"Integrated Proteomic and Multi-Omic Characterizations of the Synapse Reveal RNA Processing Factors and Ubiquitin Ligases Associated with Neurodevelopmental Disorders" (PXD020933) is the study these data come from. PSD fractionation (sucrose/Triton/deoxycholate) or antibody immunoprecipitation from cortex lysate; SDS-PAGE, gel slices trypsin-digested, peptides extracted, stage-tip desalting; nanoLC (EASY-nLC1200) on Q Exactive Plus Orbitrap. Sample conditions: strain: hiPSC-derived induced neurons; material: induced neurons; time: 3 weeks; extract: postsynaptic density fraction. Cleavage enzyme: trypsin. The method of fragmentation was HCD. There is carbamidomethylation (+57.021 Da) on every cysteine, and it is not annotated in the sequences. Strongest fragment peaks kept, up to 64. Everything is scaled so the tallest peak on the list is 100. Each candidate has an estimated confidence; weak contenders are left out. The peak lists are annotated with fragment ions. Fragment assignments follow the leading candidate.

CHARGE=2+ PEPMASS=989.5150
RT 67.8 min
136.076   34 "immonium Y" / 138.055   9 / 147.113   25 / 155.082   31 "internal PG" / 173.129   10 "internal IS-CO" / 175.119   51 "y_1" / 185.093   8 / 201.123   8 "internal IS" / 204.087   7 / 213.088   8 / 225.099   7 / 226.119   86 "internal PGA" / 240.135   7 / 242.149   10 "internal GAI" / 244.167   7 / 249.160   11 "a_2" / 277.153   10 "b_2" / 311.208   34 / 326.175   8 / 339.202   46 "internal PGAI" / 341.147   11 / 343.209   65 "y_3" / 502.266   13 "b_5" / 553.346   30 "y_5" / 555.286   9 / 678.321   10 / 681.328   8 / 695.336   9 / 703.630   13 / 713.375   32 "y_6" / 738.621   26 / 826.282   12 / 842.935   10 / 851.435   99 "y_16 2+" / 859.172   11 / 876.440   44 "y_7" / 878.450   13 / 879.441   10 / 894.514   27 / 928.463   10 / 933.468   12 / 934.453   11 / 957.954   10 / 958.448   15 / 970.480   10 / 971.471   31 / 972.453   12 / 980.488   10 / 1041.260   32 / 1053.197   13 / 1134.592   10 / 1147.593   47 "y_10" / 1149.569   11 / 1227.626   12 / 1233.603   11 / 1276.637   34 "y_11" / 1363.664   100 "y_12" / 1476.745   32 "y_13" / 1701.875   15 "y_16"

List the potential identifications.
- IYPGAISEGTIYCPIPAR | 0.99

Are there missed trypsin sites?
Zero missed sites.